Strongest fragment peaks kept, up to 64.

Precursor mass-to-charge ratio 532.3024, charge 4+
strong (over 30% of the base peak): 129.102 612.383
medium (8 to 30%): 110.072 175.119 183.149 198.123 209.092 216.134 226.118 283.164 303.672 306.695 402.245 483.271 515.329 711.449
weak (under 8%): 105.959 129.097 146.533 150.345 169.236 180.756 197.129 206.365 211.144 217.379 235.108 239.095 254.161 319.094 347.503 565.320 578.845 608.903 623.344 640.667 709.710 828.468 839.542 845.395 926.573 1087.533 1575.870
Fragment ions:
612.383: y5+
306.695: y5++
515.329: y4+
402.245: y3+
216.134: int(SK)
175.119: y1+
226.118: b2-NH3+
198.123: int(SK-H2O)
711.449: y6+
183.149: int(PL-CO)
283.164: b5-H3PO4++
926.573: y8+
839.542: y7+
565.320: b5-H3PO4+
211.144: int(PL)
1087.533: b9+
254.161: int(PR)
197.129: int(PV)
Best match: NKPRS(ph)PVVELSKVPLVQR
Match probability: 98%
PTMs: phosphorylation on S5
Formula: C91H161N28O28P
Precursor error: +1.5 ppm
Bond coverage: 8 of 17
Organism: Homo sapiens
Observed mass: 2125.180 Da

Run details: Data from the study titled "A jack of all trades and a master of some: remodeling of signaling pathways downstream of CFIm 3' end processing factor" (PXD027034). The sample comes from Homo sapiens. Recorded for this sample: material: cultured cells (cell line). Instrument | Q Exactive HF.